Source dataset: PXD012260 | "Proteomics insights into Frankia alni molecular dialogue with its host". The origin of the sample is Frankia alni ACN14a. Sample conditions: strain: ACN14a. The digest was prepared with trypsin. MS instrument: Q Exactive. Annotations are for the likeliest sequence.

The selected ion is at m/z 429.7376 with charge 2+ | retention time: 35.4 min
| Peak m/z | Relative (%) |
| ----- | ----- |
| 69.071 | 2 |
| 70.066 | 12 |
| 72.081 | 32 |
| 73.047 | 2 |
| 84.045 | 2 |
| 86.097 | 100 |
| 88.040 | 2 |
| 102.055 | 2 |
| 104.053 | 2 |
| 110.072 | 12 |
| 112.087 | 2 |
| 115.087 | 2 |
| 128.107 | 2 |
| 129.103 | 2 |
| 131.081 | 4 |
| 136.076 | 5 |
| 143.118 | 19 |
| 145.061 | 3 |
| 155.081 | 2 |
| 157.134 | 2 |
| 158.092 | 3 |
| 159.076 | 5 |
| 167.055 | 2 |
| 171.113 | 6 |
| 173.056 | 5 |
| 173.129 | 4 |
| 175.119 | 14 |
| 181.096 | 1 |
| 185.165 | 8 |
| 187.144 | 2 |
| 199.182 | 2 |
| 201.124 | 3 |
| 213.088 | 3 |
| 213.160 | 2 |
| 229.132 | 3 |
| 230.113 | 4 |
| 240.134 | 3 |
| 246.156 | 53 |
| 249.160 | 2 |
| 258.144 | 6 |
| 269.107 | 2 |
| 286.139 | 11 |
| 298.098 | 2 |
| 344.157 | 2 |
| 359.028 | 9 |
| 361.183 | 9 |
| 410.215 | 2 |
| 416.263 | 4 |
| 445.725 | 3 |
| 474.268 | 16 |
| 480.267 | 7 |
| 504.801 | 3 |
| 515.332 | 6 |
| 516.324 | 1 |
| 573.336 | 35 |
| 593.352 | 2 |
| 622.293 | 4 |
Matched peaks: Imm-L/I 86.097, y2 246.156, y5 573.336, Imm-V 72.081, GI-CO internal 143.118, y4 474.268, y1 175.119, b3 286.139, y3 361.183, IV-CO internal 185.165, GI internal 171.113, a3 258.144, b2 173.056, y1-NH3 158.092, y2-NH3 229.132, a2 145.061, IV internal 213.160, a1 88.040, y3-NH3 344.157, Imm-R-NH3 112.087
Sequence: DGIVLDAR, probability 99%
Modified residues: none
Calculated monoisotopic mass: 857.4607 Da
Explained intensity: 72%
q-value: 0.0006
Protein: 3-mercaptopyruvate sulfurtransferase (sseA, Q0REW6)
Taxon: Frankia alni
Precursor neutral mass: 857.461 Da
Order taken from the database: D1-G2